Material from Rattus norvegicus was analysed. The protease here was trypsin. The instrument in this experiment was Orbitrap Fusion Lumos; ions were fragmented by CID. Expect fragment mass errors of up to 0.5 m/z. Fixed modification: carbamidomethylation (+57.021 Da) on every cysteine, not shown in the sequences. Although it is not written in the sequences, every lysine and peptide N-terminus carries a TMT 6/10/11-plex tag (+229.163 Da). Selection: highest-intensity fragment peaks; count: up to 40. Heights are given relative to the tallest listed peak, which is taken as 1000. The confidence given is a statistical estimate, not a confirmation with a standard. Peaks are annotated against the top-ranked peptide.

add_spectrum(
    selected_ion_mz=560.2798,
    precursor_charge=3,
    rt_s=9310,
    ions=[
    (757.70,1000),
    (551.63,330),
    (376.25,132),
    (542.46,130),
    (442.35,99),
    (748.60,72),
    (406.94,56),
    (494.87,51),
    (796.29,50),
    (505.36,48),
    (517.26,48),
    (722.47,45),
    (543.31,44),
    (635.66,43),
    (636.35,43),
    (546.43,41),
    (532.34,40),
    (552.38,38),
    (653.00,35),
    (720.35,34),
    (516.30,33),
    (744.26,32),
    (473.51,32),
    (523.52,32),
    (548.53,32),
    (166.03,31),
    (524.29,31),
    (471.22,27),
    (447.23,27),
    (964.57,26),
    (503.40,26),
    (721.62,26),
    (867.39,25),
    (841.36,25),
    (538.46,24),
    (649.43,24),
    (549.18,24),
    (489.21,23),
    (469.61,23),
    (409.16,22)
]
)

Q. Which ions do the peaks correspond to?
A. [(166.03, "y1 +F"), (409.16, "y4 +DGA"), (546.43, "y5 +H"), (796.29, "y7 +YS"), (867.39, "y8 +A"), (548.53, "y10++ +DL"), (442.35, "b7++"), (757.70, "b13++")]

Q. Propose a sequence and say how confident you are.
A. GPVTDLAYSHDGAF
Posterior probability: 99%

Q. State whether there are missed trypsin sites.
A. Count: 0.

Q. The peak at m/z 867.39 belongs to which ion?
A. m/z 867.39 represents y8, namely the last 8 residues (AYSHDGAF), charge 1+.